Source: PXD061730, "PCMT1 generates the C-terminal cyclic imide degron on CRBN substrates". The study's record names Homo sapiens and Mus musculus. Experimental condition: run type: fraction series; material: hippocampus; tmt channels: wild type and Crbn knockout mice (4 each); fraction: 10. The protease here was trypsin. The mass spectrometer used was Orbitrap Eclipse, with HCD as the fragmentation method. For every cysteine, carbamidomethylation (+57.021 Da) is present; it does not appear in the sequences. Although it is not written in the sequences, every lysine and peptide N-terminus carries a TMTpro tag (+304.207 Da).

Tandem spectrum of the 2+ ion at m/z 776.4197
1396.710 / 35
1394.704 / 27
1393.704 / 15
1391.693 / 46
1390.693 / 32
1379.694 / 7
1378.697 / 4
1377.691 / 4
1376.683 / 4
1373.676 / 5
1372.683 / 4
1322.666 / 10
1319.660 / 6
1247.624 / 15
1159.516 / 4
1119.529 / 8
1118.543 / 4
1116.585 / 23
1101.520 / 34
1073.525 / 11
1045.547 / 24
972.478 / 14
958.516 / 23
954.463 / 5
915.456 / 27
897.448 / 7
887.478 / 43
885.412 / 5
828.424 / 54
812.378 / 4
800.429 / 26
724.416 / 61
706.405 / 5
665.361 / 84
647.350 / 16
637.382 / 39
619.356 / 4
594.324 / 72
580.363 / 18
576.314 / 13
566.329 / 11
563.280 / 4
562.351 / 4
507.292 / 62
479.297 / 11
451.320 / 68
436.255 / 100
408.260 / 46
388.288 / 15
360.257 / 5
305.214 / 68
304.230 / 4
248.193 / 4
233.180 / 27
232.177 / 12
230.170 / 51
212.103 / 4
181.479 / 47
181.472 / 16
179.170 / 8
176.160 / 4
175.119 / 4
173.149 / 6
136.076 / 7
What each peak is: b1 (436.255); b4 (665.361); b3 (594.324); whole tag (305.214); y1 (451.320); b2 (507.292); y4 (724.416); b5 (828.424); a1 (408.260); y5 (887.478); y3 (637.382); b8 (1101.520); b6 (915.456); a5 (800.429); y7 (1045.547); y6 (958.516); y8 (1116.585); y2 (580.363); b4-H2O (647.350); b7 (972.478); b3-H2O (576.314); a2 (479.297); a3 (566.329); a8 (1073.525); imm Y (136.076); b6-H2O (897.448); b7-H2O (954.463); y4-H2O (706.405); y2-H2O (562.351)
Ranked matches:
- MASAYSGEK: 99%
PTMs: only the fixed ones
Chemical formula: C55[13C]14H112N12[15N]4O21S
Precursor mass error: -0.7 ppm
Share of listed intensity explained: 68%
Backbone bonds with an ion: 8 of 8
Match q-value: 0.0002
Protein: Protein bassoon (Bsn, O88737)
Taxon: Mus musculus
Measured neutral mass: 1550.825 Da
Order taken from the database: none